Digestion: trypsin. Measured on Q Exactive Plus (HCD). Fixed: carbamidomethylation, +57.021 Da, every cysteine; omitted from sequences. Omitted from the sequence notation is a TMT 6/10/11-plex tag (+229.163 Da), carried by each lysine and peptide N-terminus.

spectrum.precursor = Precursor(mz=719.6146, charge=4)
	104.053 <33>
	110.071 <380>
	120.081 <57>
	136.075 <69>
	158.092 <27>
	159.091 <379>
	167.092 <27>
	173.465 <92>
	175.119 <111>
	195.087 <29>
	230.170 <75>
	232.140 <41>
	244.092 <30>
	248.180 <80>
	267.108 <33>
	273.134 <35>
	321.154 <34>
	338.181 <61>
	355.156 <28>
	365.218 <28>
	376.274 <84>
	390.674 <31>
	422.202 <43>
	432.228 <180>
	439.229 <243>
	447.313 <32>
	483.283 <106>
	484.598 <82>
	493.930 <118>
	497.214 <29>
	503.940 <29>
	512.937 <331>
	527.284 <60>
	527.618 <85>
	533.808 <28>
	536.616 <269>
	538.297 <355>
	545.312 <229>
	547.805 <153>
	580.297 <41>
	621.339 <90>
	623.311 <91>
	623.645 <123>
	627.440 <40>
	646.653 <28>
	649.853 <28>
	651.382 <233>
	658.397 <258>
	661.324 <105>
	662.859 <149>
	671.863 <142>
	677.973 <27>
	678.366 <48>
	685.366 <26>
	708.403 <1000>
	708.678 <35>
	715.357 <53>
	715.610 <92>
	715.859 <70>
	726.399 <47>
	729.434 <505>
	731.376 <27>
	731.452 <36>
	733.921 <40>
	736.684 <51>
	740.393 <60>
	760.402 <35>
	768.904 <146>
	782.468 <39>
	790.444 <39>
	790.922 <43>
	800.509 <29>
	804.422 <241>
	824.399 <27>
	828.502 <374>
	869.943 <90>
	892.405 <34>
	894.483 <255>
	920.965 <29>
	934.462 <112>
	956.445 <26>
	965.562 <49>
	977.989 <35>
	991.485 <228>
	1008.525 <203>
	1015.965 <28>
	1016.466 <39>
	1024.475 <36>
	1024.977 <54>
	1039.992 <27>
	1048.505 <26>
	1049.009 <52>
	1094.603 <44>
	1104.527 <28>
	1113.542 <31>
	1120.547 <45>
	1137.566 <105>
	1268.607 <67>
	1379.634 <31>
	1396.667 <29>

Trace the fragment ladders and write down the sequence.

Neutral mass 2874.429 Da (precursor m/z 719.6146, 4+).

y-ion ladder, read starting at the C-terminus, from H2O plus a proton (19.018):
y1 175.119: +156.101 = R
y2 338.181: +163.062 = Y
y3 439.229: +101.048 = T
y4 538.297: +99.068 = V
y5 651.382: +113.085 = L/I
y6 708.403: +57.021 = G
y7 894.483: +186.080 = W
y8 1008.525: +114.042 = N
y9 1137.566: +129.041 = E
y10 1268.607: +131.041 = M
y? 1396.667: +128.060 = a gap that could be Q, or A + G
Between the last y ion and the whole peptide (MH+): 1478.77 = a gap of unknown composition

The b series is read from the N-terminus and starts from a proton (1.007):
b2 432.228: +431.221 = a gap that could be A + M, or D + S, after taking off the terminal +229.16
b3 545.312: +113.084 = L/I
b4 658.397: +113.085 = L/I
b5 729.434: +71.037 = A
b6 828.502: +99.068 = V
b7 965.562: +137.060 = H
b8 1094.603: +129.041 = E

The complement of y 1396.667 lies 385.17 from b 1094.603: a gap of unknown composition

Together the steps give [431.221 Da]LLAVHE[385.17 Da][128.060 Da]MENWGLVTYR, with each open stretch written as its mass. Mass does not tell L from I, so L stands for either.

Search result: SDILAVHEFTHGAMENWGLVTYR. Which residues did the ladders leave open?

The gap of 431.221 is [+229.1629]-SD, calculated 431.222.
The gap of 385.17 is FTH, calculated 385.175.
The gap of 128.060 is GA, calculated 128.059.
Peptide mass: 2874.433 Da (calculated).

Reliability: 0.99
Explained peaks: y6 708.403; b5 729.434; imm. H 110.071; imm. W 159.091; b6 828.502; y4 538.297; b12³⁺ 512.937; b13³⁺ 536.616; b4 658.397; y7 894.483; y3 439.229; b13²⁺ 804.422; y5 651.382; b3 545.312; b16²⁺ 991.485; y8 1008.525; b2 432.228; b8²⁺ 547.805; b10-H2O²⁺ 662.859; b12²⁺ 768.904; b10²⁺ 671.863; b15³⁺ isotope 623.645; b11³⁺ 493.930; b15²⁺ 934.462; y1 175.119; b7²⁺ 483.283; b16³⁺ 661.324; y9 1137.566; precursor-NH3⁴⁺ isotope 715.610; b15³⁺ 623.311; b14²⁺ 869.943; b9²⁺ 621.339; tag ion 230.170; precursor-NH3⁴⁺ 2nd isotope 715.859; imm. Y 136.075; y10 1268.607; y2 338.181; b11²⁺ 740.393; imm. F 120.081; y17²⁺ isotope 1024.977; precursor-NH3⁴⁺ 715.357; b7 965.562; y9-NH3 1120.547; b8 1094.603; y3-NH3 422.202; b14³⁺ 580.297; y17-NH3²⁺ isotope 1016.466; y17²⁺ 1024.475; y2-NH3 321.154; HE internal 267.108; imm. M 104.053; y12-NH3 1379.634; EN internal 244.092; y12 1396.667; HG internal 195.087; a6 800.509; y17-NH3²⁺ 1015.965; b18-NH3²⁺ 1104.527; y1-NH3 158.092; HG-CO internal 167.092